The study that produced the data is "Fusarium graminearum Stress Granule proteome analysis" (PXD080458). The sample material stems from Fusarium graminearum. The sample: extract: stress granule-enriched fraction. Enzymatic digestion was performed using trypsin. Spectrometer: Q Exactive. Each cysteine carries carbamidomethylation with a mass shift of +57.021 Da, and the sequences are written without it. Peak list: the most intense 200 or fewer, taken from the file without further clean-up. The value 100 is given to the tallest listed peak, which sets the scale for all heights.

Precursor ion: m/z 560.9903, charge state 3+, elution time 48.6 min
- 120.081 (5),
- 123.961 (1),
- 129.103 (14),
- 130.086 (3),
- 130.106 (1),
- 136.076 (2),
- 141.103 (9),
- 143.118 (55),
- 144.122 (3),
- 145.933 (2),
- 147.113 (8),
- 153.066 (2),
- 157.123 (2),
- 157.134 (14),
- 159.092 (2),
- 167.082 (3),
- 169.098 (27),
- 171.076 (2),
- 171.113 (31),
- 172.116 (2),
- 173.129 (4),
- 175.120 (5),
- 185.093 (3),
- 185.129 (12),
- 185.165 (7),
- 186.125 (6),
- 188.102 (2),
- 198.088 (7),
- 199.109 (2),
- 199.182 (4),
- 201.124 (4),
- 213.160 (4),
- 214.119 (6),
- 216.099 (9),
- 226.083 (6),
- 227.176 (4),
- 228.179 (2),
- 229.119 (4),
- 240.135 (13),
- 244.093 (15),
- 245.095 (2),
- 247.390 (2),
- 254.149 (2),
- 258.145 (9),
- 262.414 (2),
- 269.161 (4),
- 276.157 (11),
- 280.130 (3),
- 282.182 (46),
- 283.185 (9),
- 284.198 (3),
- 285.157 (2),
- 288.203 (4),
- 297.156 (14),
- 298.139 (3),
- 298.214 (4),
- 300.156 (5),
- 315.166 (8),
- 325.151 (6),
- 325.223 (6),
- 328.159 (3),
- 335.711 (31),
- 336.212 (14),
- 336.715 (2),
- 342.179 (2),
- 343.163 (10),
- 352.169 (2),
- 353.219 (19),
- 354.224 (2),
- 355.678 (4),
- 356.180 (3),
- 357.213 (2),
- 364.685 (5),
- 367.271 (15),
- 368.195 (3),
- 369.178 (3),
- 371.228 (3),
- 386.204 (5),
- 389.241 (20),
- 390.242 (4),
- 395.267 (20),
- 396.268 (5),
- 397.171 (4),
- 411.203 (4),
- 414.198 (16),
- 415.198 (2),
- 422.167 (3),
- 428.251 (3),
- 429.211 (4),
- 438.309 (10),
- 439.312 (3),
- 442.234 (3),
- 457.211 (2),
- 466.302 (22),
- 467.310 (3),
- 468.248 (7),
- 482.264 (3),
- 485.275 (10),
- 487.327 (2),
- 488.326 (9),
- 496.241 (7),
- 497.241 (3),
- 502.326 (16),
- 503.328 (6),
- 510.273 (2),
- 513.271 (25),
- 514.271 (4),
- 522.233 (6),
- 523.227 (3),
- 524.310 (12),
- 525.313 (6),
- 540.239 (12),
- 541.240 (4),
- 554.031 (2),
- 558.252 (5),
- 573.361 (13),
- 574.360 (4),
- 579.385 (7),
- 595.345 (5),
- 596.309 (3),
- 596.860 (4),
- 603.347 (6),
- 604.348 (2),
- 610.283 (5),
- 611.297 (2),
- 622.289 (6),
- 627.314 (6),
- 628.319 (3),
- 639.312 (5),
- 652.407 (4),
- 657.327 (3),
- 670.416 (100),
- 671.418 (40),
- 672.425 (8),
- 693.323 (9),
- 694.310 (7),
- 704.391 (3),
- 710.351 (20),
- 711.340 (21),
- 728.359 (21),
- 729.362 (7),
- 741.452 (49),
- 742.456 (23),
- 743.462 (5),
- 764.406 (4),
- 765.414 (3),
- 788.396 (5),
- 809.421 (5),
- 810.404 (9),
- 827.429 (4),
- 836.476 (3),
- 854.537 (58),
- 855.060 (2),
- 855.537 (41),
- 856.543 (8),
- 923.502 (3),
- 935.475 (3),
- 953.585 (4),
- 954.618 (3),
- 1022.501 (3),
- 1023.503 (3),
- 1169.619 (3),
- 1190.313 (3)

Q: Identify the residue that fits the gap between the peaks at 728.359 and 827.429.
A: Observed difference: 99.070. Matching residue: valine (V). Residue mass: 99.068.

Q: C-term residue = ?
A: Lysine [K].

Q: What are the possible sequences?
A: AVENVNTVIAPALIEK, probability 99%

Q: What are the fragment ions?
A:
  129.103 y1-18
  130.086 y1-17
  130.106 y1-18+i
  141.103 internal AP-28
  143.118 a2
  144.122 a2+i
  147.113 y1
  157.134 internal IA-28
  169.098 internal AP
  171.113 b2
  172.116 b2+i
  173.129 internal TV-28
  185.129 internal IA
  185.165 internal VI-28
  186.125 internal NV-28
  188.102 internal NT-28
  198.088 internal NT-18
  199.182 internal LI-28
  201.124 internal TV
  213.160 internal VI
  214.119 internal NV
  216.099 internal NT
  226.083 internal EN-18
  227.176 internal LI
  229.119 internal VE
  240.135 internal APA
  244.093 internal EN
  245.095 internal EN+i
  258.145 y2-18
  276.157 y2
  282.182 internal IAP
  283.185 internal IAP+i
  284.198 internal VIA
  297.156 internal VNT-18
  298.214 internal ALI
  300.156 b3
  315.166 internal VNT
  325.151 internal VEN-18
  335.711 y6^2
  336.212 y6^2+i
  336.715 y6^2+2i
  343.163 internal VEN
  353.219 internal IAPA
  354.224 internal IAPA+i
  371.228 y7^2
  386.204 a4
  389.241 y3
  390.242 y3+i
  395.267 internal PALI
  396.268 internal PALI+i
  397.171 b4-17
  414.198 b4
  415.198 b4+i
  428.251 internal NTVI
  429.211 internal NVNT
  442.234 internal VENV
  485.275 a5
  496.241 b5-17
  497.241 b5-17+i
  502.326 y4
  503.328 y4+i
  513.271 b5
  514.271 b5+i
  524.310 internal PALIE
  525.313 internal PALIE+i
  573.361 y5
  574.360 y5+i
  610.283 b6-17
  627.314 b6
  628.319 b6+i
  652.407 y6-18
  670.416 y6
  671.418 y6+i
  672.425 y6+2i
  710.351 b7-18
  711.340 b7-17
  728.359 b7
  729.362 b7+i
  741.452 y7
  742.456 y7+i
  743.462 y7+2i
  809.421 b8-18
  810.404 b8-17
  827.429 b8
  854.537 y8
  855.537 y8+i
  856.543 y8+2i

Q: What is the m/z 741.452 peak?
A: m/z 741.452 is labelled y7, which refers to the last 7 residues (APALIEK), charge 1+.